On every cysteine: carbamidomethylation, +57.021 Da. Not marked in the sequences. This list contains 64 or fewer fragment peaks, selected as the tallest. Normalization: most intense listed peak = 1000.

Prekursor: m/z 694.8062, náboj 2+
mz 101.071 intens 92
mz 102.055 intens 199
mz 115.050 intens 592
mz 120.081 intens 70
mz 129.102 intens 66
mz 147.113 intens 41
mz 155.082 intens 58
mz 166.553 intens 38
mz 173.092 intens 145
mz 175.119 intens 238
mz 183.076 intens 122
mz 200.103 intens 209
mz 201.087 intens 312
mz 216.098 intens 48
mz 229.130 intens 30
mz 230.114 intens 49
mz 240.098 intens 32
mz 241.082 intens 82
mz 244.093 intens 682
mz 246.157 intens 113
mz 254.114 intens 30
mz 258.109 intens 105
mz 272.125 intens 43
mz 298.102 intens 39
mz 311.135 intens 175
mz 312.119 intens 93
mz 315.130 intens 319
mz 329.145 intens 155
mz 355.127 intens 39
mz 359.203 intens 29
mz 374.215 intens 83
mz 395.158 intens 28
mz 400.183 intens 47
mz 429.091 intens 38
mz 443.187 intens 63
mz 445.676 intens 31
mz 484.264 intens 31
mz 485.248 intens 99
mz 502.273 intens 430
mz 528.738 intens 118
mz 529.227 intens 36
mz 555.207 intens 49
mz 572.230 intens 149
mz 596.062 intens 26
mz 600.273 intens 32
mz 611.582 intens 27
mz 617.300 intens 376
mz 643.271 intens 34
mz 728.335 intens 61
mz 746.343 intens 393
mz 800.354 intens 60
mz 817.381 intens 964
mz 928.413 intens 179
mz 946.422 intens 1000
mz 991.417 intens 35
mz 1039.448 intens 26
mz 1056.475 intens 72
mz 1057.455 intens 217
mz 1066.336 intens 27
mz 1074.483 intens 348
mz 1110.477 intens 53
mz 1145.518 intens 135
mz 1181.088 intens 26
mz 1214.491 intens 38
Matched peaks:
175.119: y1
246.157: y2
374.215: y3
502.273: y4
617.300: y5
746.343: y6
817.381: y7
946.422: y8
1074.483: y9
1145.518: y10
115.050: b1
244.093: b2
315.130: b3
443.187: b4
572.230: b5
643.271: b6
1214.491: b11
229.130: y2-17
484.264: y4-18
485.248: y4-17
600.273: y5-17
728.335: y6-18
800.354: y7-17
928.413: y8-18
1056.475: y9-18
1057.455: y9-17
528.738: y9-18^2
529.227: y9-17^2
555.207: b5-17
216.098: a2
173.092: int EA-28
183.076: int EA-18
200.103: int AQ
201.087: int EA
230.114: int QE-28
240.098: int QE-18
258.109: int QE
311.135: int EAQ-18
329.145: int EAQ
400.183: int AQEA
101.071: immonium Q
102.055: immonium E
Proposed peptide: (+43.01)-AEAQEAEDQQAR
Conf.: 99%
Calculated mass: 1387.5964 Da
Precursor mass error: +1.0 ppm
Protein: ProSAAS (PCSK1N, Q9UHG2)
Location: 93-104
Protein's organism: Homo sapiens
Neutral mass: 1387.598 Da

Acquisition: Sample origin: Homo sapiens. Experimental condition: clinical group: histologically normal; time: adult; material: adrenal gland; extract: basic reversed-phase peptide fractionation; method: basic reversed-phase fractionation, LTQ Orbitrap Velos; fraction: 01. The protease here was trypsin. The data were collected using HCD fragmentation.